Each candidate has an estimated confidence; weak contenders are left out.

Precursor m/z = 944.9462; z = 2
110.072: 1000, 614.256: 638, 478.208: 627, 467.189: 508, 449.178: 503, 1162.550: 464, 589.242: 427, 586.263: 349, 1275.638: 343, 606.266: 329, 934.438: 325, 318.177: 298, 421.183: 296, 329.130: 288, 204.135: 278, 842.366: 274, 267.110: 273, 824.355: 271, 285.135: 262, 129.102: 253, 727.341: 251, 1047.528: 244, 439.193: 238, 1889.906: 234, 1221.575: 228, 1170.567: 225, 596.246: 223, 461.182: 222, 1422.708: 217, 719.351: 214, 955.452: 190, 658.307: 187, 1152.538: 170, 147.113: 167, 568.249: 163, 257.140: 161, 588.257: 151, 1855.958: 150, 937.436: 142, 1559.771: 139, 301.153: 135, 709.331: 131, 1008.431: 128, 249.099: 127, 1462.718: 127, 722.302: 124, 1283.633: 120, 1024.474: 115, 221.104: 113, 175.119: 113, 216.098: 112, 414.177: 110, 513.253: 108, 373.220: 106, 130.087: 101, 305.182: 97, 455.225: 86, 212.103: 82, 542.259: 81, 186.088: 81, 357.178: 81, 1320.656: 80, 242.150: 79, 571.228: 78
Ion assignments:
147.113  y1 +K
204.135  y2 +G
318.177  y3 +N
478.208  y4 +C[Carbamidomethyl]
606.266  y5 +Q
719.351  y6 +I
934.438  y8 +SQ
1047.528  y9 +L
1162.550  y10 +D
1275.638  y11 +I
1422.708  y12 +F
1559.771  y13 +H
467.189  b4
614.256  b5 +F
727.341  b6 +I
842.366  b7 +D
955.452  b8 +L
1283.633  b11 +SQI
129.102  y1-H2O
130.087  y1-NH3
301.153  y3-NH3
461.182  y4-NH3
589.242  y5-NH3
449.178  b4-H2O
596.246  b5-H2O
709.331  b6-H2O
824.355  b7-H2O
937.436  b8-H2O
1024.474  b9-H2O
1152.538  b10-H2O
439.193  a4
586.263  a5
216.098  SQ internal
242.150  QI internal
249.099  EH-H2O internal
257.140  HF-CO internal
267.110  EH internal
285.135  HF internal
414.177  EHF internal
110.072  immonium H
Top candidate: EAEHFIDLSQIQC[Carbamidomethyl]NGK
Posterior probability: 99%
Modified residues: carbamidomethylation on C13 | Chemical formula: C80H125N23O28S | Mass error: -0.4 ppm | Share of listed intensity explained: 76% | Bond coverage: 12 of 15 | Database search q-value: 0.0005 | Measured neutral mass: 1887.878 Da

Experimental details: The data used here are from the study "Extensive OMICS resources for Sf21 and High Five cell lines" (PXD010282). The study's record names Spodoptera frugiperda and Trichoplusia ni. Sample details: strain: Sf21; material: cells; extract: tryptic peptides, high pH reversed-phase prefractionated; method: MaxQuant Andromeda peak list, HCD FTMS. Digestion of the proteins employed trypsin. Fragment peaks have been charge-reduced to 1+ wherever their charge could be determined.